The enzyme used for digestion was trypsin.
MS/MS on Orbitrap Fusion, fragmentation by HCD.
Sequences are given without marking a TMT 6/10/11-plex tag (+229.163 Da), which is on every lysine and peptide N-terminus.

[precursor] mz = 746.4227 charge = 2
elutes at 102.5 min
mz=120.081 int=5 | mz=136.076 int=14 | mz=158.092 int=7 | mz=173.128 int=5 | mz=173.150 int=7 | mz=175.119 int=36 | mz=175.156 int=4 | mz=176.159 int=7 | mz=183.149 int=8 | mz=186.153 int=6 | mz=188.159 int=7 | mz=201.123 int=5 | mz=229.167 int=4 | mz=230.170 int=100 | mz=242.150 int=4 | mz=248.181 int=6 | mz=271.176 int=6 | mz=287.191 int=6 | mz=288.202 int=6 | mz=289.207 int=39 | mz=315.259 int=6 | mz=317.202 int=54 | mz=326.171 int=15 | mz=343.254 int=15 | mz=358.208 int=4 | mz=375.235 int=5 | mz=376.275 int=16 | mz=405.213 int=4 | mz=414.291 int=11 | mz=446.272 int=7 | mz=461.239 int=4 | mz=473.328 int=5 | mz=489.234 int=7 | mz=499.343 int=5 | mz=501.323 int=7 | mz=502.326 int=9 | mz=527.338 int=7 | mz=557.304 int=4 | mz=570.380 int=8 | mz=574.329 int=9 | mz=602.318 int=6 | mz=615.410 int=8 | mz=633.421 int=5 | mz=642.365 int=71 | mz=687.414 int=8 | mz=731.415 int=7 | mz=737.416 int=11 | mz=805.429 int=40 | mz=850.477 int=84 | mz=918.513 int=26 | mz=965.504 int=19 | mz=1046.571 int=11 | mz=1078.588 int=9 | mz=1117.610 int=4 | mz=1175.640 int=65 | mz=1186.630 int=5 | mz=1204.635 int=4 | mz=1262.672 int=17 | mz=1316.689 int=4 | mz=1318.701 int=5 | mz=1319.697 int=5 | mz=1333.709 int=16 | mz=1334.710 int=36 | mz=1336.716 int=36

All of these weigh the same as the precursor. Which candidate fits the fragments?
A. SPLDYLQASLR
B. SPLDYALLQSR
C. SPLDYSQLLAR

A (SPLDYLQASLR).

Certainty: 99%
Ion assignments: immonium Y = 136.076, y1-NH3 = 158.092, int(SL-CO) = 173.128, y1 = 175.119, int(SL) = 201.123, whole tag = 230.170, int(LQ) = 242.150, y2-NH3 = 271.176, y2 = 288.202, a1 = 289.207, b1 = 317.202, int(PLD) = 326.171, y3-NH3 = 358.208, y3 = 375.235, int(YLQ) = 405.213, y4 = 446.272, int(PLDY) = 489.234, a3 = 499.343, b3 = 527.338, y5-NH3 = 557.304, y5 = 574.329, int(PLDYL) = 602.318, b4 = 642.365, y6 = 687.414, parent-H2O(2+) = 737.416, b5 = 805.429, y7 = 850.477, b6 = 918.513, y8 = 965.504, b7 = 1046.571, y9 = 1078.588, b8 = 1117.610, y10 = 1175.640, b9-H2O = 1186.630, b9 = 1204.635